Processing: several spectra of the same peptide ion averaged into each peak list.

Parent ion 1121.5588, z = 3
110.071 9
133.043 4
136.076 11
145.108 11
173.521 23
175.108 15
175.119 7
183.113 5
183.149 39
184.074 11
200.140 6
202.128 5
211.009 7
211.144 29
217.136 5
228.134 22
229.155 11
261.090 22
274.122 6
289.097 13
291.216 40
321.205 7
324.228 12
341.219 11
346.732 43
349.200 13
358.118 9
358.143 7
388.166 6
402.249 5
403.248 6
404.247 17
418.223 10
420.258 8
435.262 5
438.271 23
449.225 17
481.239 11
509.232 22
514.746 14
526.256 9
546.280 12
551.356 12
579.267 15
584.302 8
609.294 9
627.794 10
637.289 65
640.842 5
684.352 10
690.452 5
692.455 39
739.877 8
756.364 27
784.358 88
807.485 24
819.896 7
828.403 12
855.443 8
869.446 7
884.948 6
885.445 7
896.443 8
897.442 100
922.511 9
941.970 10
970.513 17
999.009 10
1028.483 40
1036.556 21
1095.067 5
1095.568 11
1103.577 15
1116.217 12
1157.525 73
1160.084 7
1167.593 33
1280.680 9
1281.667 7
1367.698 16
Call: [iTRAQ4plex]-GFC[Carbamidomethyl]QFIMEPILNLC[Carbamidomethyl]QSIMNDDK[iTRAQ4plex]EK[iTRAQ4plex]
Probability correct: 99%
Chemical formula: C138[13C]9H236N35[15N]3O43S4 | Intensity explained: 78%
Assignments:
  133.043 immonium C(cam)
  145.108 intact tag
  183.149 int(PI-CO)
  200.140 int(LN-CO)
  211.144 int(PI)
  228.134 int(LN)
  261.090 int(ME)
  274.122 int(LC[Carbamidomethyl])
  289.097 int(C[Carbamidomethyl]Q)
  291.216 y1
  321.205 a2
  324.228 int(PIL)
  341.219 int(ILN)
  346.732 y3²⁺
  349.200 b2
  358.143 int(MEP)
  388.166 int(NLC[Carbamidomethyl])
  402.249 y2-H2O
  404.247 y4²⁺
  420.258 y2
  438.271 int(PILN)
  481.239 a3
  509.232 b3
  551.356 int(PILNL)
  584.302 y7²⁺
  609.294 a4
  637.289 b4
  640.842 y8²⁺
  684.352 y9²⁺
  692.455 y3
  739.877 y10-NH3²⁺
  756.364 a5
  784.358 b5
  807.485 y4
  819.896 y11-NH3²⁺
  828.403 y11²⁺
  869.446 a6
  884.948 y12²⁺
  885.445 y12²⁺+i
  897.442 b6
  922.511 y5
  941.970 y13²⁺
  1028.483 b7
  1036.556 y6
  1095.067 y16-NH3²⁺
  1095.568 y16-NH3²⁺+i
  1103.577 y16²⁺
  1157.525 b8
  1167.593 y7
  1280.680 y8
  1281.667 y8+i

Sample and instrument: The sample under study is from Plasmodium falciparum. Fragmentation by HCD.